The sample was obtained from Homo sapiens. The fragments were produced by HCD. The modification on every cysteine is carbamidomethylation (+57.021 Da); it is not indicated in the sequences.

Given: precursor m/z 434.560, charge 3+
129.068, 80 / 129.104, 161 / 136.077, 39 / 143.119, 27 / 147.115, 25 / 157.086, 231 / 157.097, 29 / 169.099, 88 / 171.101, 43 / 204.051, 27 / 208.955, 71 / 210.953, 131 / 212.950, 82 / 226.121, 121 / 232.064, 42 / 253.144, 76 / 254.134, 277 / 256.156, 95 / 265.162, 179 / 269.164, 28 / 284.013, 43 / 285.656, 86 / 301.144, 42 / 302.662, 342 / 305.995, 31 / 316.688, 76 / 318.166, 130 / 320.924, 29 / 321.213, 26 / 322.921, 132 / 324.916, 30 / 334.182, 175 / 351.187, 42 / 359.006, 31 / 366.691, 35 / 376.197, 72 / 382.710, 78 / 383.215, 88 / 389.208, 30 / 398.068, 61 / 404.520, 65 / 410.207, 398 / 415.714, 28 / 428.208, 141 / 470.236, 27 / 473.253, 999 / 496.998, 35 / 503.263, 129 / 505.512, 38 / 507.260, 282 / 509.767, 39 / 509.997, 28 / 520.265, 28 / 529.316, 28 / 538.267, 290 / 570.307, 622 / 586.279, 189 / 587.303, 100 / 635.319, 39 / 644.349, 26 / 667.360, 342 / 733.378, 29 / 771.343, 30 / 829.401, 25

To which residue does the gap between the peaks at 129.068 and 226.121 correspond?
They sit 97.053 apart, and that matches proline (P) (residue mass 97.053).

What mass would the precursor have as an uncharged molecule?
Computed: 1300.658 Da. Method: (m/z − 1.00728) × 3.

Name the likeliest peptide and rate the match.
- GAPAPSGPPPPGSGR [high]

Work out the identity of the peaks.
b2	129.068
internal-AP	169.099
b3	226.121
y6++	285.656
y7++	334.182
y4	376.197
y8++	382.710
internal-PAPSG	410.207
y5	473.253
y11++	503.263
internal-PAPSGP	507.260
b7	538.267
y6	570.307
y13++	587.303
b8	635.319
y7	667.360